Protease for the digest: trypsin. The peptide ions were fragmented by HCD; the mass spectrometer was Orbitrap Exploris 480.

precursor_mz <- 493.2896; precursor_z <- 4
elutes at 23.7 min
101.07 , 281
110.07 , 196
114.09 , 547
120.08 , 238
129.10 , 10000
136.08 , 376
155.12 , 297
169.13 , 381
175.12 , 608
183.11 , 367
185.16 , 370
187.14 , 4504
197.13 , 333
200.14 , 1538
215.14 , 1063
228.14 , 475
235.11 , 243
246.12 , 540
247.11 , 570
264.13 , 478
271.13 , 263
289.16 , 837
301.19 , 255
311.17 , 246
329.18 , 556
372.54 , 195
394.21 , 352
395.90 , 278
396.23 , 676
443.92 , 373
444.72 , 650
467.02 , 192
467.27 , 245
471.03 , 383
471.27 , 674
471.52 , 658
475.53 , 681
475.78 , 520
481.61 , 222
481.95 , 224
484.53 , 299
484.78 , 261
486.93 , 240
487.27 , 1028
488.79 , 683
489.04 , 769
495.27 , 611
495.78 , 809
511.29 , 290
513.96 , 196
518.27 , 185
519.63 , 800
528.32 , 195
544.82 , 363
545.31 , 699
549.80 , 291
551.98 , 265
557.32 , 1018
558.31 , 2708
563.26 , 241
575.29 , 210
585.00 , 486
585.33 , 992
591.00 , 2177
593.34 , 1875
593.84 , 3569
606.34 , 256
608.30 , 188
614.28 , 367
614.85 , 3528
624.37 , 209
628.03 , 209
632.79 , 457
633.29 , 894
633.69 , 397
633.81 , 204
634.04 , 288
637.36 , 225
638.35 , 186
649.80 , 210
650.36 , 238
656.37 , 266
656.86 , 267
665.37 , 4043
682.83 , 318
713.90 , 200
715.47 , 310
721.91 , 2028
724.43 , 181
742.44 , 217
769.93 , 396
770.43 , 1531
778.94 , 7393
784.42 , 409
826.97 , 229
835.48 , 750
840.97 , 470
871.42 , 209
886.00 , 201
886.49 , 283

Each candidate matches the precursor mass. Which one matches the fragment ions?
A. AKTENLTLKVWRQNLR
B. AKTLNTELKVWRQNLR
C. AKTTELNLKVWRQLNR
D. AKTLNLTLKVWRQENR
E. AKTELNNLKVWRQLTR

Choice D (AKTLNLTLKVWRQENR).

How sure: 99%
Matched peaks: 101.07 [imm. Q], 175.12 [y1], 183.11 [b2-NH3], 187.14 [internal-TL-CO], 197.13 [internal-TL-H2O], 200.14 [b2], 215.14 [internal-TL], 228.14 [internal-LN], 289.16 [y2], 301.19 [b3], 311.17 [internal-TLN-H2O], 329.18 [internal-TLN], 372.54 [y8+++], 443.92 [y10+++], 444.72 [y6++], 475.53 [y15++++], 475.78 [y15++++ isotope], 481.61 [y11+++], 481.95 [y11+++ isotope], 488.79 [precursor-H2O++++], 489.04 [precursor-H2O++++ isotope], 511.29 [b5-NH3], 519.63 [y12+++], 528.32 [b5], 549.80 [y8-NH3++], 557.32 [y13+++], 558.31 [y8++], 591.00 [y14+++], 606.34 [y9-NH3++], 614.85 [y9++], 624.37 [b6-NH3], 656.37 [y10-H2O++], 656.86 [y10-NH3++], 665.37 [y10++], 721.91 [y11++], 724.43 [b7-H2O], 769.93 [y12-H2O++], 770.43 [y12-NH3++], 778.94 [y12++], 826.97 [y13-NH3++], 835.48 [y13++], 871.42 [y6-NH3], 886.00 [y14++]